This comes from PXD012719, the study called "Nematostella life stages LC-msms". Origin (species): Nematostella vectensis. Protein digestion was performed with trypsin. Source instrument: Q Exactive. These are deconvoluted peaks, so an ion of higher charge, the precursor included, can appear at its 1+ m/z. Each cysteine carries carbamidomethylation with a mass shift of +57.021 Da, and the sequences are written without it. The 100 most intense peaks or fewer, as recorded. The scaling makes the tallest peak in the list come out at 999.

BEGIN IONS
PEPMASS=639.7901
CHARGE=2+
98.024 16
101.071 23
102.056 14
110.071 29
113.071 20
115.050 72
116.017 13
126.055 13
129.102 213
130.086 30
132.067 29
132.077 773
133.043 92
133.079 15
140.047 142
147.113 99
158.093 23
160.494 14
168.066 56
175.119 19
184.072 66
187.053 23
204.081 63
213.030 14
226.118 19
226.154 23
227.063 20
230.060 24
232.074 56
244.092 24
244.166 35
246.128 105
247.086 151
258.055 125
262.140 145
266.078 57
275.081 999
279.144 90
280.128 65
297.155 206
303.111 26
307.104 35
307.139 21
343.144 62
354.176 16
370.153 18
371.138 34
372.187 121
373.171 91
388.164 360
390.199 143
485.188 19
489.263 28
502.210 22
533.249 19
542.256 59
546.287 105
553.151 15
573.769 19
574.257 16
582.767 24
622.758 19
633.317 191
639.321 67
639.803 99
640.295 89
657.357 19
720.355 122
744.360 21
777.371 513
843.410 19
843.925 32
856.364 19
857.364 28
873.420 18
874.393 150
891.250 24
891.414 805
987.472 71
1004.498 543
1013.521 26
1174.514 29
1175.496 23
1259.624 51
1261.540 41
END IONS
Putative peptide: NCLNGSSGVQDK
Est. probability: 99%
Next best: none in contention
Modified residues: only the fixed ones
Formula: C49H83N17O21S
Precursor error: -1.1 ppm
Share of listed intensity explained: 64%
Bonds covered: 11 of 11
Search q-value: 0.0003
Species: Nematostella vectensis
Precursor neutral mass: 1277.566 Da
Peak labels: 147.113 [y1+]; 262.140 [y2+]; 390.199 [y3+]; 489.263 [y4+]; 546.287 [y5+]; 633.317 [y6+]; 720.355 [y7+]; 777.371 [y8+]; 891.414 [y9+]; 1004.498 [y10+]; 582.767 [y11++]; 275.081 [b2+]; 388.164 [b3+]; 502.210 [b4+]; 129.102 [y1-H2O+]; 130.086 [y1-NH3+]; 372.187 [y3-H2O+]; 373.171 [y3-NH3+]; 874.393 [y9-NH3+]; 987.472 [y10-NH3+]; 573.769 [y11-H2O++]; 574.257 [y11-NH3++]; 258.055 [b2-NH3+]; 370.153 [b3-H2O+]; 371.138 [b3-NH3+]; 247.086 [a2+]; 244.092 [internal QD]; 101.071 [Q immonium]; 133.043 [C(cam) immonium]